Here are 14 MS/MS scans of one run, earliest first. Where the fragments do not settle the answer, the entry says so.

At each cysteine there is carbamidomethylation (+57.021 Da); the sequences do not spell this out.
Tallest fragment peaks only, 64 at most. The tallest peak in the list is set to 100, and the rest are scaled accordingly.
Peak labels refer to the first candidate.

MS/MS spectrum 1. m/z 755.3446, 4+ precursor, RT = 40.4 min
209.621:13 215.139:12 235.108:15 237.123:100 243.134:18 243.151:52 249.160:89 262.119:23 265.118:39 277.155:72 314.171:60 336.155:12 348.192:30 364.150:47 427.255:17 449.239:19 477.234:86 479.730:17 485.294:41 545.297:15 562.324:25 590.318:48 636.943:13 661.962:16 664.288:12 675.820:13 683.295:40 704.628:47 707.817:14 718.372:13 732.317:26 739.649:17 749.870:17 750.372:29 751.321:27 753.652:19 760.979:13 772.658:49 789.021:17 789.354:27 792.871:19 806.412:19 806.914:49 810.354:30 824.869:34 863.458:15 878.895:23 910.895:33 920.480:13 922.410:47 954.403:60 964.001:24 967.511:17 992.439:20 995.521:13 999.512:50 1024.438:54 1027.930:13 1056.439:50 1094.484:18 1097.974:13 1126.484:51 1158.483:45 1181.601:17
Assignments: 485.294 [y4], 243.151 [y4^2+], 707.817 [y12^2+], 789.354 [y13^2+ +Y], 824.869 [y14^2+ +A], 910.895 [y16^2+ +GD], 954.403 [y17^2+ +S], 1027.930 [y18^2+ +M[+15.9949]], 1056.439 [y19^2+ +G], 704.628 [y19^3+], 753.652 [y20^3+ +F], 1158.483 [y21^2+ +G], 772.658 [y21^3+], 810.354 [y22^3+ +I], 277.155 [b2 +IY], 348.192 [b3 +A], 477.234 [b4 +E], 590.318 [b5 +L], 1024.438 [y19-CH4SO^2+], 1126.484 [y21-CH4SO^2+], 249.160 [a2], 449.239 [a4], 562.324 [a5], 215.139 [int(EL-CO)], 235.108 [int(YA)], 243.134 [int(EL)], 262.119 [int(GFG)], 314.171 [int(AEL)], 364.150 [int(YAE)], 427.255 [int(AELI)]
Candidate sequences:
  IYAELIGFGM[+15.9949]SGDAYHM[+31.9898]TAPNMDGPRR (55%)
  IYAELIGFGM[+15.9949]SGDAYHMTAPNM[+31.9898]DGPRR (30%)
The fragments leave the site open.
Source protein: 3-oxoacyl-[acyl-carrier-protein] synthase 2 (fabF, Q0K8M3)

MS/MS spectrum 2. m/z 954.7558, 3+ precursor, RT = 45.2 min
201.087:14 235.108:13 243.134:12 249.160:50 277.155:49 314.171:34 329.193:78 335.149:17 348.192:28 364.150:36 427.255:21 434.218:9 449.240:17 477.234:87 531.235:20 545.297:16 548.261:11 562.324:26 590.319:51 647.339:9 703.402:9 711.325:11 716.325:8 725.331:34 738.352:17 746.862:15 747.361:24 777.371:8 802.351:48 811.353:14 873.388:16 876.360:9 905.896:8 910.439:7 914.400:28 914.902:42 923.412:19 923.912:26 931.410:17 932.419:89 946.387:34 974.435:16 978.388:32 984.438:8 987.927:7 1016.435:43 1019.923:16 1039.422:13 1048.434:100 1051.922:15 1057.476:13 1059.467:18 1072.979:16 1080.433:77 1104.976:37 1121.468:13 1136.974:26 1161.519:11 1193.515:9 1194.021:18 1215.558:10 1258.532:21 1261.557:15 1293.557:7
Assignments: 329.193 [y3 +GPR], 1121.468 [y10], 1258.532 [y11 +H], 876.360 [y16^2+], 978.388 [y18^2+ +GM[+15.9949]], 1051.922 [y19^2+ +F], 1080.433 [y20^2+ +G], 1136.974 [y21^2+ +I], 1193.515 [y22^2+ +L], 1293.557 [y24^2+ +AE], 277.155 [b2 +IY], 348.192 [b3 +A], 477.234 [b4 +E], 590.319 [b5 +L], 703.402 [b6 +I], 946.387 [y18-CH4SO^2+], 1019.923 [y19-CH4SO^2+], 1048.434 [y20-CH4SO^2+], 1104.976 [y21-CH4SO^2+], 1161.519 [y22-CH4SO^2+], 1261.557 [y24-CH4SO^2+], 249.160 [a2], 449.240 [a4], 562.324 [a5], 314.171 [int(AEL)], 364.150 [int(YAE)], 427.255 [int(AELI)], 1194.021 [y22^2+ 13C]
Candidate sequences:
  IYAELIGFGM[+15.9949]SGDAYHM[+31.9898]TAPNMDGPR (25%)
  IYAELIGFGM[+15.9949]SGDAYHMTAPNM[+31.9898]DGPR (15%)
The fragments leave the site open.

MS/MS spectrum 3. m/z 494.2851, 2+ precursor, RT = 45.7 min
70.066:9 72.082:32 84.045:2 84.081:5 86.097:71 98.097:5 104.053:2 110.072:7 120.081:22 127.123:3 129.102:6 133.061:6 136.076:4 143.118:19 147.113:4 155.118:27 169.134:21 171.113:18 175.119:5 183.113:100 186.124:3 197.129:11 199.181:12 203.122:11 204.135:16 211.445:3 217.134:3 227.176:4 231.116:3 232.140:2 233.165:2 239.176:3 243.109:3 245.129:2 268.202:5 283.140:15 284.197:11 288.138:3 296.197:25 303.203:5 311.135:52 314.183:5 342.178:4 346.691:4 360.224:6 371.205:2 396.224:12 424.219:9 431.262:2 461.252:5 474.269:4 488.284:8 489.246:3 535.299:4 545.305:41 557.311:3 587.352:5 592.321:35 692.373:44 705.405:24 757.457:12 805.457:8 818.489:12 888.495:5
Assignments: 147.113 [y1 +K], 204.135 [y2 +G], 303.203 [y3 +V], 360.224 [y4 +G], 431.262 [y5 +A], 488.284 [y6 +G], 545.305 [y7 +G], 692.373 [y8 +F], 346.691 [y8^2+], 805.457 [y9 +L], 183.113 [b2 +[+26.0157]-VG], 296.197 [b3 +L], 557.311 [b6 +FGG], 129.102 [y1-H2O], 186.124 [y2-H2O], 98.097 [a1], 155.118 [a2], 268.202 [a3], 143.118 [int(GL-CO)], 171.113 [int(GL)], 243.109 [int(GGAG)], 72.082 [imm. V], 84.081 [imm. K-NH3], 86.097 [imm. L/I], 120.081 [imm. F]
Candidate sequences:
  [+26.0157]-VGLFGGAGVGK (60%)

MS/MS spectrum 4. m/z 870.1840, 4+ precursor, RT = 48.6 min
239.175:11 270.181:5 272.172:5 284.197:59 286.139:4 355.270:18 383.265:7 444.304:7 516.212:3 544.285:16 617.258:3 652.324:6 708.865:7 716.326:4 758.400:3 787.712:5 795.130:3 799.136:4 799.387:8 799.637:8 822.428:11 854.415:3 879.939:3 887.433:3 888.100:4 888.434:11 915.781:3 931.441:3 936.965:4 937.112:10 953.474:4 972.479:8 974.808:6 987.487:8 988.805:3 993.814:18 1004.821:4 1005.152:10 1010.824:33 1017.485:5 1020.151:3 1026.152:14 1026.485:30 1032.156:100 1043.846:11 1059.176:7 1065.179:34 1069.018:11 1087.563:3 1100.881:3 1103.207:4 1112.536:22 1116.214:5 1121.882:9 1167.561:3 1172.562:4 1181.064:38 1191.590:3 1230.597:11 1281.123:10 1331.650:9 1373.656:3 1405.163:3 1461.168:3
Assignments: 444.304 [y3 +LRR], 1087.563 [y8], 544.285 [y8^2+], 652.324 [y10^2+ +TD], 708.865 [y11^2+ +L], 758.400 [y12^2+ +V], 822.428 [y13^2+ +Q], 879.939 [y14^2+ +D], 936.965 [y15^2+ +N], 987.487 [y16^2+ +T], 1069.018 [y17^2+ +Y], 1112.536 [y18^2+ +S], 1181.064 [y19^2+ +H], 787.712 [y19^3+], 1230.597 [y20^2+ +V], 1281.123 [y21^2+ +T], 854.415 [y21^3+], 1331.650 [y22^2+ +T], 888.100 [y22^3+], 1405.163 [y23^2+ +M[+15.9949]], 937.112 [y23^3+], 974.808 [y24^3+ +L], 993.814 [y25^3+ +G], 1032.156 [y26^3+ +N[+0.9840]], 1065.179 [y27^3+ +V], 799.136 [y27^4+], 1121.882 [y29^3+ +GL], 284.197 [b3 +LGL], 383.265 [b4 +V], 355.270 [a4], 270.181 [int(GLV)], 286.139 [int(N[+0.9840]GL)], 799.387 [y27^4+ 13C], 799.637 [y27^4+ 13C2], 888.434 [y22^3+ 13C]
Candidate sequences:
  LGLVN[+0.9840]GLM[+15.9949]TTVHSYTNDQVLTDVYHEDLRR selected as M+1 (90%)
Formula: C150H238N42O51S
Theoretical neutral mass: 3475.7042 Da
Cleavages seen: 21 of 29
Source protein: Glyceraldehyde-3-phosphate dehydrogenase, chromosomal (cbbGC, P50321)

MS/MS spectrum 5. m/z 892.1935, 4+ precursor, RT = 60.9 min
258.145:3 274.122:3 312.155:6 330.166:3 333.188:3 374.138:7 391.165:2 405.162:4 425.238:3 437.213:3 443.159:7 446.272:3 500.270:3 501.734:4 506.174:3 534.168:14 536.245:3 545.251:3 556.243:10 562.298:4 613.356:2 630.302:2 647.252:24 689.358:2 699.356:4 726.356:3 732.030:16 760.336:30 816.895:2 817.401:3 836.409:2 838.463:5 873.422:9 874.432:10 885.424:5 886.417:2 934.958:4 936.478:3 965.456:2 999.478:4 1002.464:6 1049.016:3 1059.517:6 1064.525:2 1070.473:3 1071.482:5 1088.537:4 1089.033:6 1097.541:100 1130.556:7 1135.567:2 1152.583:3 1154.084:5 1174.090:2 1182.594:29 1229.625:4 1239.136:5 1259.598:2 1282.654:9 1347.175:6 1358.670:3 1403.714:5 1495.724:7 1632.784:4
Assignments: 333.188 [y3 +GTR], 446.272 [y4 +I], 689.358 [y6 +NE], 874.432 [y8 +GQ], 1059.517 [y10 +GQ], 1130.556 [y11 +A], 1229.625 [y12 +V], 1358.670 [y13 +E], 1495.724 [y14 +H], 1632.784 [y15 +H], 816.895 [y15^2+], 885.424 [y16^2+ +H], 934.958 [y17^2+ +V], 999.478 [y18^2+ +E], 1049.016 [y19^2+ +V], 1097.541 [y20^2+ +P], 732.030 [y20^3+], 1154.084 [y21^2+ +I], 1182.594 [y22^2+ +G], 1239.136 [y23^2+ +L], 1347.175 [y25^2+ +ES], 1403.714 [y26^2+ +L], 374.138 [b3 +[+26.0157]-SEM], 534.168 [b4 +C], 647.252 [b5 +L], 760.336 [b6 +I], 873.422 [b7 +L], 1002.464 [b8 +E], 1259.598 [b11 +SLG], 1088.537 [y20-H2O^2+], 1089.033 [y20-NH3^2+], 1174.090 [y22-NH3^2+], 1071.482 [b9-H2O], 506.174 [a4], 258.145 [int(SLG)], 274.122 [int(CL)], 312.155 [int(LES-H2O)], 330.166 [int(LES)], 405.162 [int(MCL)], 425.238 [int(PVEV)], 437.213 [int(HEVA)], 562.298 [int(PVEVH)], 699.356 [int(PVEVHH)], 817.401 [y15^2+ 13C]
Candidate sequences:
  [+26.0157]-SEMCLILESLGIPVEVHHHEVAGQGQNEIGTR (90%)
Theoretical neutral mass: 3564.7453 Da
Cleavages seen: 24 of 31
Source protein: Glutamine synthetase (glnA1, Q0K990)

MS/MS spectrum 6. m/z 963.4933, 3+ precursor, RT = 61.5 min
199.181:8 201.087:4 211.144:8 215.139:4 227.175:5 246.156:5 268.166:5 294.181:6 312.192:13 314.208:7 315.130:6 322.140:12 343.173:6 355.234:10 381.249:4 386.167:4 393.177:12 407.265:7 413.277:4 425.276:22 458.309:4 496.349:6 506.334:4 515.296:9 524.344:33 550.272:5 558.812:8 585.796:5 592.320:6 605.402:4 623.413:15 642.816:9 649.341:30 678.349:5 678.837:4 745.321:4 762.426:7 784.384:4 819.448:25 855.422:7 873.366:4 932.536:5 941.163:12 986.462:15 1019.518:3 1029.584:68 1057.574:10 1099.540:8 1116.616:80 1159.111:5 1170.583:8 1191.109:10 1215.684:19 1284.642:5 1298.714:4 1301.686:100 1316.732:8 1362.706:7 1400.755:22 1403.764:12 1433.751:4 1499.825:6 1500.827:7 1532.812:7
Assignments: 246.156 [y2 +AR], 592.320 [y6], 649.341 [y7 +G], 762.426 [y8 +I], 819.448 [y9 +G], 932.536 [y10 +L], 1029.584 [y11 +P], 515.296 [y11^2+], 1116.616 [y12 +S], 558.812 [y12^2+], 1215.684 [y13 +V], 1316.732 [y14 +T], 1403.764 [y15 +S], 1532.812 [y16 +E], 227.175 [b2 +LI], 355.234 [b3 +Q], 784.384 [b8], 855.422 [b9 +A], 986.462 [b10 +M], 1099.540 [b11 +L], 1170.583 [b12 +A], 1298.714 [y14-H2O], 199.181 [a2], 201.087 [int(AE)], 211.144 [int(PL)], 268.166 [int(PLG)], 315.130 [int(AGDA)], 381.249 [int(PLGI)]
Candidate sequences:
  LIQAGDADAMLAGGAESTVSPLGIGGFAAAR selected as M+1 (99%)
Formula: C124H203N35O42S
Theoretical neutral mass: 2886.4546 Da
Cleavages seen: 19 of 30
Source protein: 3-oxoacyl-[acyl-carrier-protein] synthase 2 (fabF, Q0K8M3)

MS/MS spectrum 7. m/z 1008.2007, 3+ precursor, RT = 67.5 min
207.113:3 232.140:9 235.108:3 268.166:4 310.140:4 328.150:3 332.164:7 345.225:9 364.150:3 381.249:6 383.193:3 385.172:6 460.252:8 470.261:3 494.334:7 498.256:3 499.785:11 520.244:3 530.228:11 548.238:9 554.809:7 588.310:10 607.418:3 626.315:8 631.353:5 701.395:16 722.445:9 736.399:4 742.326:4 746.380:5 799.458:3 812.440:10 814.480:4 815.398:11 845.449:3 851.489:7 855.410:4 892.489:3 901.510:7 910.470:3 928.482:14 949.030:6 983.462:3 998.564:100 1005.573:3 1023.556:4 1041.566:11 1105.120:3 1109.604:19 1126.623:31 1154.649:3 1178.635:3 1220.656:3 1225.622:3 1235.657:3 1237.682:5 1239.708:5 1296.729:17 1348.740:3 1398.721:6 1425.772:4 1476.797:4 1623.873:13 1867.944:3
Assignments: 232.140 [y2 +GR], 345.225 [y3 +I], 460.252 [y4 +D], 588.310 [y5 +Q], 701.395 [y6 +I], 814.480 [y7 +I], 901.510 [y8 +S], 998.564 [y9 +P], 499.785 [y9^2+], 1126.623 [y10 +Q], 1239.708 [y11 +I], 1296.729 [y12 +G], 1425.772 [y13 +E], 1623.873 [y15 +PT], 812.440 [y15^2+], 1867.944 [y17 +DE], 1237.682 [y23^2+], 332.164 [b3 +ALM[+15.9949]], 548.238 [b5 +SE], 815.398 [b8 +PGL], 928.482 [b9 +L], 1041.566 [b10 +I], 1154.649 [b11 +L], 1398.721 [b13 +DE], 1109.604 [y10-NH3], 554.809 [y10-H2O^2+], 268.166 [b3-CH4SO], 530.228 [b5-H2O], 910.470 [b9-H2O], 1023.556 [b10-H2O], 520.244 [a5], 310.140 [int(EPT-H2O)], 328.150 [int(EPT)], 381.249 [int(PGLL)], 385.172 [int(PTEG)], 470.261 [int(IIQD)], 494.334 [int(PGLLI)], 498.256 [int(PTEGI)], 607.418 [int(PGLLIL)], 626.315 [int(PTEGIQ)]
Candidate sequences:
  ALM[+15.9949]SEPGLLILDEPTEGIQPSIIQDIGR selected as M+1 (99%)
Formula: C132H221N33O45S
Theoretical neutral mass: 3020.5740 Da
Cleavages seen: 19 of 27
Source protein: ABC-type transporter, ATPase component: HAAT family (urtE, Q0KCQ1)

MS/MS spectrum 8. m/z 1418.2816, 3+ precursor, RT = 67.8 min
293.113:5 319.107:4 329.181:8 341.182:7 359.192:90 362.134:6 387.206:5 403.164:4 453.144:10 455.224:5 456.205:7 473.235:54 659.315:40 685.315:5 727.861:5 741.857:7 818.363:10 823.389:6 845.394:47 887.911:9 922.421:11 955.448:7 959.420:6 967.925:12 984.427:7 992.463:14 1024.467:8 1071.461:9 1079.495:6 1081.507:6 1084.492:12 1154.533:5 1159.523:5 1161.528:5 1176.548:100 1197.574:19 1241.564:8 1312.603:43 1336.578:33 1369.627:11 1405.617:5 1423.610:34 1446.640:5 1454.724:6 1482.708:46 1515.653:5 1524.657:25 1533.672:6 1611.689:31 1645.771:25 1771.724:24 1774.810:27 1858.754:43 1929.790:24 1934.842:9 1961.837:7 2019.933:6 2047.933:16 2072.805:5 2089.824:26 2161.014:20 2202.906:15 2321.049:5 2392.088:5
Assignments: 359.192 [y3 +PDK], 473.235 [y4 +N], 659.315 [y5 +W], 845.394 [y6 +W], 992.463 [y7 +F], 1079.495 [y8 +S], 1176.548 [y9 +P], 1336.578 [y10 +C], 1423.610 [y11 +S], 1524.657 [y12 +T], 1611.689 [y13 +S], 1771.724 [y14 +C], 1858.754 [y15 +S], 1929.790 [y16 +A], 2089.824 [y17 +C], 2202.906 [y18 +L], 329.181 [b3 +LQS], 955.448 [b8], 1084.492 [b9 +E], 1197.574 [b10 +L], 1312.603 [b11 +D], 1369.627 [b12 +G], 685.315 [b12^2+], 1482.708 [b13 +L], 741.857 [b13^2+], 1645.771 [b14 +Y], 823.389 [b14^2+], 1774.810 [b15 +E], 887.911 [b15^2+], 1934.842 [b16 +C], 967.925 [b16^2+], 2047.933 [b17 +I], 1024.467 [b17^2+], 2161.014 [b18 +L], 2321.049 [b19 +C], 2392.088 [b20 +A], 341.182 [y3-H2O], 455.224 [y4-H2O], 456.205 [y4-NH3], 1159.523 [y9-NH3], 2072.805 [y17-NH3], 959.420 [b16-NH3^2+], 2019.933 [a17], 293.113 [int(YE)], 319.107 [int(CAS)], 387.206 [int(CIL)], 403.164 [int(ECI)], 453.144 [int(YEC)], 818.363 [int(PSFWWN)]
Candidate sequences:
  LQSPEERDELDGLYECILCASCSTSCPSFWWNPDK selected as M+3 (99%)
Formula: C182H269N47O63S4
Theoretical neutral mass: 4248.8173 Da
Cleavages seen: 26 of 34
Source protein: Succinate dehydrogenase iron-sulfur subunit (sdhB, Q0K8G0)

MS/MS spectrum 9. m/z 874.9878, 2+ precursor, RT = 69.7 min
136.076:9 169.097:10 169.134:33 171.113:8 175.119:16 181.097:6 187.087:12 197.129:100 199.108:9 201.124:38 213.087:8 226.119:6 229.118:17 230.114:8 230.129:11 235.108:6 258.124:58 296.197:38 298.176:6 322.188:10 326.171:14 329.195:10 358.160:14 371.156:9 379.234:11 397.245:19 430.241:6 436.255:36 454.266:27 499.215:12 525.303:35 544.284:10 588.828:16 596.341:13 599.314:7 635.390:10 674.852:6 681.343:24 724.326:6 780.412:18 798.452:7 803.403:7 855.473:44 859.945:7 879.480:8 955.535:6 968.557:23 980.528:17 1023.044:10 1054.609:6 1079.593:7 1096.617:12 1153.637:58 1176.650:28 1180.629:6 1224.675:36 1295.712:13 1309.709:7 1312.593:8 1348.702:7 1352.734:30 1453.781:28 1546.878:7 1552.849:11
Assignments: 175.119 [y1 +R], 322.188 [y2 +F], 635.390 [y5 +SLL], 798.452 [y6 +Y], 855.473 [y7 +G], 968.557 [y8 +I], 1096.617 [y9 +Q], 1153.637 [y10 +G], 1224.675 [y11 +A], 1295.712 [y12 +A], 1352.734 [y13 +G], 1453.781 [y14 +T], 1552.849 [y15 +V], 197.129 [b2 +[+26.0157]-VA], 296.197 [b3 +V], 397.245 [b4 +T], 454.266 [b5 +G], 525.303 [b6 +A], 596.341 [b7 +A], 1079.593 [y9-NH3], 379.234 [b4-H2O], 436.255 [b5-H2O], 169.134 [a2], 171.113 [int(AV)], 201.124 [int(VT)], 230.114 [int(TGA)], 136.076 [imm. Y]
Candidate sequences:
  [+26.0157]-VAVTGAAGQIGYSLLFR (90%)
Theoretical neutral mass: 1747.9621 Da
Cleavages seen: 13 of 16
Source protein: Malate dehydrogenase (mdh, Q0K8F5)

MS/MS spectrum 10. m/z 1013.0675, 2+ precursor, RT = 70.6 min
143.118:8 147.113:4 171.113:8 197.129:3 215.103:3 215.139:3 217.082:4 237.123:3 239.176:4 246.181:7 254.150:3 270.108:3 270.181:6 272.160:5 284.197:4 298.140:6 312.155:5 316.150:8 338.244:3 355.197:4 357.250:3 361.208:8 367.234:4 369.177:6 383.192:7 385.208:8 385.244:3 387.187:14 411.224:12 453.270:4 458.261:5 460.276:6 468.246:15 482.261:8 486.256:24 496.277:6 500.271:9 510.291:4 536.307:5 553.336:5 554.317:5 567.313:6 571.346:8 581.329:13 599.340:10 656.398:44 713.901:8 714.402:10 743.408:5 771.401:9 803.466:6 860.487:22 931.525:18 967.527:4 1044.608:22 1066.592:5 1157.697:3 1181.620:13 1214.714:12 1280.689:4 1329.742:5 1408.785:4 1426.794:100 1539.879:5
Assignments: 147.113 [y1 +K], 246.181 [y2 +V], 361.208 [y3 +D], 460.276 [y4 +V], 656.398 [y6 +PV], 803.466 [y7 +F], 860.487 [y8 +G], 931.525 [y9 +A], 1044.608 [y10 +L], 1157.697 [y11 +I], 1214.714 [y12 +G], 1329.742 [y13 +N[+0.9840]], 1426.794 [y14 +P], 713.901 [y14^2+], 1539.879 [y15 +L], 171.113 [b2 +GI], 270.181 [b3 +V], 385.208 [b4 +D], 486.256 [b5 +T], 599.340 [b6 +L], 1408.785 [y14-H2O], 468.246 [b5-H2O], 581.329 [b6-H2O], 143.118 [a2], 458.261 [a5], 571.346 [a6], 197.129 [int(PV)], 215.103 [int(VD)], 215.139 [int(TL)], 217.082 [int(DT)], 270.108 [int(PN[+0.9840]G)], 284.197 [int(GIL)], 298.140 [int(VDT-H2O)], 316.150 [int(VDT)], 383.192 [int(LPN[+0.9840]G)], 411.224 [int(PVVD)], 496.277 [int(PN[+0.9840]GIL)], 510.291 [int(PVVDV)], 567.313 [int(PN[+0.9840]GILA)], 714.402 [y14^2+ 13C]
Candidate sequences:
  GIVDTLPN[+0.9840]GILAGFPVVDVK (99%)
Formula: C94H153N21O28
Theoretical neutral mass: 2024.1194 Da
Cleavages seen: 17 of 19
Source protein: Elongation factor G (fusA, Q0K611)

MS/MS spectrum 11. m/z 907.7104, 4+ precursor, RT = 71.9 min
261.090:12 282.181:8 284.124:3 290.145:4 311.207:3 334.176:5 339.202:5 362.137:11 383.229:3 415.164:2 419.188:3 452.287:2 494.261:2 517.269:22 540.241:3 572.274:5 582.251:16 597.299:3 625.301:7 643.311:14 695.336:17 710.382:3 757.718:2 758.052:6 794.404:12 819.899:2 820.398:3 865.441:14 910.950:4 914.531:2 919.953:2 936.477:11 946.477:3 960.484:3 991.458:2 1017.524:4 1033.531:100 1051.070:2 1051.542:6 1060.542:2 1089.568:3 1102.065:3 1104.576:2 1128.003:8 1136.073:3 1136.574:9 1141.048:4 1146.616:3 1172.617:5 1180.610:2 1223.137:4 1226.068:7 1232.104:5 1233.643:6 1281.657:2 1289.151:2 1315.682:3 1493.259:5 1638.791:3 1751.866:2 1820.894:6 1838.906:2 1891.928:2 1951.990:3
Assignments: 290.145 [y2 +DR], 419.188 [y3 +E], 582.251 [y4 +Y], 695.336 [y5 +L], 794.404 [y6 +V], 865.441 [y7 +A], 936.477 [y8 +A], 1033.531 [y9 +P], 517.269 [y9^2+], 1146.616 [y10 +L], 1233.643 [y11 +S], 1051.070 [y18^2+], 1172.617 [y20^2+ +GW], 1223.137 [y21^2+ +T], 1315.682 [y23^2+ +GQ], 261.090 [b2 +ME], 362.137 [b3 +T], 572.274 [b5 +PI], 643.311 [b6 +A], 1141.048 [b21^2+], 625.301 [b6-H2O], 1232.104 [b23-H2O^2+], 282.181 [int(PIA)], 284.124 [int(APD)], 339.202 [int(PAAV)], 383.229 [int(TPIA)], 452.287 [int(PAAVL)], 494.261 [int(PIAPD)], 540.241 [int(PDAAGQ)]
Candidate sequences:
  METPIAPDAAGQTGWNLLREELSLPAAVLYEDR selected as M+1 (99%)
Formula: C160H252N42O52S
Theoretical neutral mass: 3625.8086 Da
Cleavages seen: 19 of 32
Source protein: Amino acid aldolase or racemase (H16_B1211, Q0K1X3)

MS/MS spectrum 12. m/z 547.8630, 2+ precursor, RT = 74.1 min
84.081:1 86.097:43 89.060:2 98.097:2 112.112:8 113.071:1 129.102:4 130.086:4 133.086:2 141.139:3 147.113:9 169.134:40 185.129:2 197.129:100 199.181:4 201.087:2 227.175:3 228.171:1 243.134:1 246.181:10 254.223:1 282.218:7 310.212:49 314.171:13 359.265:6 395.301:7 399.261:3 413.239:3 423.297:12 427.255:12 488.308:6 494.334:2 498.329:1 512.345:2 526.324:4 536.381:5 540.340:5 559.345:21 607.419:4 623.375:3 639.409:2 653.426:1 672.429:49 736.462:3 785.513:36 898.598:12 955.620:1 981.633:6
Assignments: 147.113 [y1 +K], 246.181 [y2 +V], 359.265 [y3 +I], 488.308 [y4 +E], 559.345 [y5 +A], 672.429 [y6 +L], 785.513 [y7 +I], 898.598 [y8 +L], 955.620 [y9 +G], 197.129 [b2 +[+26.0157]-LG], 310.212 [b3 +L], 423.297 [b4 +I], 536.381 [b5 +L], 607.419 [b6 +A], 736.462 [b7 +E], 129.102 [y1-H2O], 130.086 [y1-NH3], 228.171 [y2-H2O], 112.112 [a1], 169.134 [a2], 282.218 [a3], 395.301 [a4], 185.129 [int(LA)], 199.181 [int(LI-CO)], 201.087 [int(AE)], 227.175 [int(LI)], 243.134 [int(EI)], 314.171 [int(LAE)], 413.239 [int(AEIV)], 427.255 [int(ILAE)], 84.081 [imm. K-NH3], 86.097 [imm. L/I]
Candidate sequences:
  [+26.0157]-LGLILAEIVK (85%)
Theoretical neutral mass: 1093.7111 Da
Cleavages seen: 9 of 9
Source protein: Trigger factor (tig, Q0KBK5)

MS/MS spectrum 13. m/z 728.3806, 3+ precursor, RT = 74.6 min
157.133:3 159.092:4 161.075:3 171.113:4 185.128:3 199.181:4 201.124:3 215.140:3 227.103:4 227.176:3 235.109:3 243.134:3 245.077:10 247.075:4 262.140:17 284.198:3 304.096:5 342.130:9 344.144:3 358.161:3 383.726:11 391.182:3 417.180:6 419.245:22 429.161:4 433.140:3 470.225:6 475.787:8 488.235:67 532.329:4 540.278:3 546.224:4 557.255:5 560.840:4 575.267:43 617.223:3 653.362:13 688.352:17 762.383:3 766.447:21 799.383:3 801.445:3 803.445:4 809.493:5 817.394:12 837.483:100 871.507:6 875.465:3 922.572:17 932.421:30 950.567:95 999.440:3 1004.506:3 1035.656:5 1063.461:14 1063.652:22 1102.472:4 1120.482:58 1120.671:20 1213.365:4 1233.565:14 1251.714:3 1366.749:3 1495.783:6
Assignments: -
Candidate sequences: not identified

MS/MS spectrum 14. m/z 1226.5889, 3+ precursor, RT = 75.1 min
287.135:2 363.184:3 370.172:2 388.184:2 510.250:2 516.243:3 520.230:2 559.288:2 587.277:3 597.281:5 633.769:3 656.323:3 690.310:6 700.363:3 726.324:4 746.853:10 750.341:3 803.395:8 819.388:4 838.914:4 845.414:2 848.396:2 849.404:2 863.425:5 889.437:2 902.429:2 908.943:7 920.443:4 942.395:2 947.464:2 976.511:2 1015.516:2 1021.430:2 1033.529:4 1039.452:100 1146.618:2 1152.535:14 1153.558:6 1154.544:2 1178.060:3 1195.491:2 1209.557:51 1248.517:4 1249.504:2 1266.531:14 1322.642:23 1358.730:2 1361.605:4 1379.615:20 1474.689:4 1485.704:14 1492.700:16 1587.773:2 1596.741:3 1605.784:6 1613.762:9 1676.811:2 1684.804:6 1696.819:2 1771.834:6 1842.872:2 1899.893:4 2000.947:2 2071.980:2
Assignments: 363.184 [y3 +MGR], 510.250 [y4 +F], 597.281 [y5 +S], 726.324 [y6 +E], 942.395 [y8 +SE], 1039.452 [y9 +P], 520.230 [y9^2+], 1152.535 [y10 +L], 1209.557 [y11 +G], 1322.642 [y12 +L], 1485.704 [y13 +Y], 1613.762 [y14 +Q], 1684.804 [y15 +A], 1771.834 [y16 +S], 1842.872 [y17 +A], 1899.893 [y18 +G], 2000.947 [y19 +T], 2071.980 [y20 +A], 656.323 [b7], 819.388 [b8 +Y], 920.443 [b9 +T], 1195.491 [b11 +CD], 1266.531 [b12 +A], 1379.615 [b13 +L], 1492.700 [b14 +I], 1605.784 [b15 +I], 1676.811 [b16 +A], 1596.741 [y14-NH3], 902.429 [b9-H2O], 1248.517 [b12-H2O], 1361.605 [b13-H2O], 1474.689 [b14-H2O], 1587.773 [b15-H2O], 287.135 [int(SAQ)]
Candidate sequences:
  LIGDAGEYTCDALIIATGASAQYLGLPSEESFMGR selected as M+1 (99%)
Formula: C160H250N40O55S2
Theoretical neutral mass: 3675.7437 Da
Cleavages seen: 24 of 34

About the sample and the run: The biological material was derived from Cupriavidus necator H16. Conditions of this sample: strain: H16 (DSM 428); genome: GCA_000009285.2; material: whole cells; setting: chemostat steady state; medium: minimal medium, ammonium limitation (fructose carbon source); dilution rate: 0.25 per hour. Cleavage enzyme: trypsin. How were the spectra acquired? On Q Exactive HF, using HCD.